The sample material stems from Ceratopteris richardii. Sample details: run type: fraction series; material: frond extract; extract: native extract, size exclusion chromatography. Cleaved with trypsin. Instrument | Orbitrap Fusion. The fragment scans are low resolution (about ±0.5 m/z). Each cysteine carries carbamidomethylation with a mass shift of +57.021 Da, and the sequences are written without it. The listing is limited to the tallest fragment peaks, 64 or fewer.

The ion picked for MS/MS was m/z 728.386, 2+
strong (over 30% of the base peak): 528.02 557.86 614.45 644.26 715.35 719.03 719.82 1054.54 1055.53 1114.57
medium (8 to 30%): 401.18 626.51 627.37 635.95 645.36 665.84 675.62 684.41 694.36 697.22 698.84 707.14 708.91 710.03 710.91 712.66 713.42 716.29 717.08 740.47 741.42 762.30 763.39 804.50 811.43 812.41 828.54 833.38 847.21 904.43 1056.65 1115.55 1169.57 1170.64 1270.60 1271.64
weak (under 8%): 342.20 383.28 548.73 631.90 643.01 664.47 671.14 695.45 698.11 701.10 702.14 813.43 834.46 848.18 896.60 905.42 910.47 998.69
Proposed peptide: IDIPIAASEEELR
Probability: 0.85
Alternative assignments: LATDPEIAPWVDK selected as M+1 (confidence 0.05)
PTMs: none | Calculated monoisotopic mass: 1454.7617 Da | Bonds covered: 6 of 12
Assigned peaks under the best match: parent-H2O++ 719.03 | y10 1114.57 | y10++ 557.86 | y11++ 614.45 | y10 M+1 1115.55 | y8 904.43 | y7 833.38 | y6 762.30 | b7 694.36 | b7 M+1 695.45 | y8 M+1 905.42 | y10-H2O++ 548.73 | b3 342.20 | y7 M+1 834.46 | b9 910.47